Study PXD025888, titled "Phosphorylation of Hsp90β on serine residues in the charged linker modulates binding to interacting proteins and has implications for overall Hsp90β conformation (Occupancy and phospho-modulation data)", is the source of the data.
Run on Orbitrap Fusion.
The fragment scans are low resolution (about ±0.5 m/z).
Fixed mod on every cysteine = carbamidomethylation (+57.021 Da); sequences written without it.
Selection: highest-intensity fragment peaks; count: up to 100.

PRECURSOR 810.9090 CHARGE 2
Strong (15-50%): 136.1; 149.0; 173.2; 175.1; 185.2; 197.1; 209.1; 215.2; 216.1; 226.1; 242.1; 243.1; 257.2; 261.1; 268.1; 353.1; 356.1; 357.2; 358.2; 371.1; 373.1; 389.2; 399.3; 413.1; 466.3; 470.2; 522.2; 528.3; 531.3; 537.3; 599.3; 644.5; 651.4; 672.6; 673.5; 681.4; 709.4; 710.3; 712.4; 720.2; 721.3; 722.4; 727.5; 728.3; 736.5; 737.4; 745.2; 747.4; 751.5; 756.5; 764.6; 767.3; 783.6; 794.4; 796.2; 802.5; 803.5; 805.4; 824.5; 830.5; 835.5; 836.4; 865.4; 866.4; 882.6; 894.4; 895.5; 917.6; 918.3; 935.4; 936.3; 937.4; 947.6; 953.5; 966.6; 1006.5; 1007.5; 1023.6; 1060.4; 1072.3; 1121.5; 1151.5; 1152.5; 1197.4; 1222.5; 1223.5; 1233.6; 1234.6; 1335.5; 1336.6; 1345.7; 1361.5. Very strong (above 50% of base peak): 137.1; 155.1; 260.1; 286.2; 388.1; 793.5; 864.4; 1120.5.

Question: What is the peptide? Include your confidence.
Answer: MQQLNAAHQEALMK[Label:13C(6)15N(2)]
Confidence: 99%

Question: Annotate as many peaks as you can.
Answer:
155.1,y1+
286.2,y2+
399.3,y3+
470.2,y4+
599.3,y5+
727.5,y6+
864.4,y7+
935.4,y8+
1006.5,y9+
1120.5,y10+
1233.6,y11+
1361.5,y12+
681.4,y12++
260.1,b2+
388.1,b3+
894.4,b8+
1151.5,b10+
1222.5,b11+
1335.5,b12+
137.1,y1-H2O+
268.1,y2-H2O+
710.3,y6-NH3+
242.1,b2-H2O+
243.1,b2-NH3+
371.1,b3-NH3+
389.2,b3+ iso1
728.3,y6+ iso1
865.4,y7+ iso1
936.3,y8+ iso1
1007.5,y9+ iso1
1121.5,y10+ iso1
1152.5,b10+ iso1
1223.5,b11+ iso1
1234.6,y11+ iso1
1336.6,b12+ iso1

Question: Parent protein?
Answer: Kinetochore protein Nuf2 (NUF2, Q9BZD4), residues 152 to 165.

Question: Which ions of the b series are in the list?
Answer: b2, b3, b8, b10, b11 and b12.